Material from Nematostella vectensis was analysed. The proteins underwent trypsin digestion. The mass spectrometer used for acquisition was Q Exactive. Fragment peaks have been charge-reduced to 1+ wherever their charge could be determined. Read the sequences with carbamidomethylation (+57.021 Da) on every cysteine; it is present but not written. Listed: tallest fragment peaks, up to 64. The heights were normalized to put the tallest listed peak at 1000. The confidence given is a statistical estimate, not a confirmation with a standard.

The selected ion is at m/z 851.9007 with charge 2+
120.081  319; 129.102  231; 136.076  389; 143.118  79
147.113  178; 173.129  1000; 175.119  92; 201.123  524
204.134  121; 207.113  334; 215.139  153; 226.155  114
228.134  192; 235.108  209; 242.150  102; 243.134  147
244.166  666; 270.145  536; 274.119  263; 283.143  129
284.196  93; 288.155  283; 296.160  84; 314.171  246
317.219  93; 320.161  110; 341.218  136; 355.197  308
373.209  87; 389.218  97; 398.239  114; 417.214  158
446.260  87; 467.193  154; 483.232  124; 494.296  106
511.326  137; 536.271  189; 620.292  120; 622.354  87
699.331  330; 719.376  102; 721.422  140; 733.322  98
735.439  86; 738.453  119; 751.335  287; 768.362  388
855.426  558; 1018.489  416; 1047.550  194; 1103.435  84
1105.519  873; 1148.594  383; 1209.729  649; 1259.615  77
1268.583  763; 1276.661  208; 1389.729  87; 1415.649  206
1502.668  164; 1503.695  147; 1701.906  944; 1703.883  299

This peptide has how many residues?
14 residues long.

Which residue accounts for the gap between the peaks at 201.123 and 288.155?
That is a gap of 87.032, so it matches serine (S) (residue mass 87.032).

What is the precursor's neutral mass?
1701.787 Da = 2 × (m/z − 1.00728).

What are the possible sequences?
SLSFYSYGVYYEPK (0.99)

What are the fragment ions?
a2: 173.129
y9: 1105.519
y10: 1268.583
y2: 244.166
y7: 855.426
b3-H2O: 270.145
b2: 201.123
y8: 1018.489
Imm-Y: 136.076
int SF-CO: 207.113
y5: 699.331
Imm-F: 120.081
y3-H2O: 355.197
b3: 288.155
y1-H2O: 129.102
int SF: 235.108
y11: 1415.649
y4: 536.271
y1: 147.113
b4-H2O: 417.214
y2-H2O: 226.155
int YGV: 320.161
y3: 373.209